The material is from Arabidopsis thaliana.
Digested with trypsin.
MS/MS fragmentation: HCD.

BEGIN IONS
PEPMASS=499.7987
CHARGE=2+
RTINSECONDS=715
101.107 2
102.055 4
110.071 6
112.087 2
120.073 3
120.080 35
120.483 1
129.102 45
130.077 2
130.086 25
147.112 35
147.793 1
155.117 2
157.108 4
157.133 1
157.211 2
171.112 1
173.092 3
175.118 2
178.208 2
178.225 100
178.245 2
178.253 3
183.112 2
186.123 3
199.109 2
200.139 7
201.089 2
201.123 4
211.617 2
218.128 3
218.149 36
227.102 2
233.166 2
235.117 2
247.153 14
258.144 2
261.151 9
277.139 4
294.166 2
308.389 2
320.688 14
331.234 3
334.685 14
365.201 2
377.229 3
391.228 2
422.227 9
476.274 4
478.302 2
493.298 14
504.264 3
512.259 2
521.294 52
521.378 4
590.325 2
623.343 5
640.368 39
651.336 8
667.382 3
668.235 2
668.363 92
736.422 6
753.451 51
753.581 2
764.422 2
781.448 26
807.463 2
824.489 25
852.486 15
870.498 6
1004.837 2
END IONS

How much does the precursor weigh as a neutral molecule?
Subtract 1.00728 from the m/z and multiply the result by 2: 997.583 Da.

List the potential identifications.
RHAGVFIAK 99%

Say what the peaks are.
imm(K) at 101.107, imm(H) at 110.071, imm(R-NH3) at 112.087, imm(F) at 120.080, y_1-H2O at 129.102, y_1-NH3 at 130.086, y_1 at 147.112, y_2-H2O at 200.139, y_2-NH3 at 201.123, b_4²⁺ at 211.617, y_2 at 218.149, b_5²⁺ at 261.151, b_2-NH3 at 277.139, b_2 at 294.166, y_3 at 331.234, b_6²⁺ at 334.685, b_3 at 365.201, b_7²⁺ at 391.228, b_4 at 422.227, y_4 at 478.302, a_5 at 493.298, b_5-NH3 at 504.264, b_5 at 521.294, a_6 at 640.368, b_6-NH3 at 651.336, b_6 at 668.363, a_7 at 753.451, b_7-NH3 at 764.422, b_7 at 781.448, a_8 at 824.489, b_8 at 852.486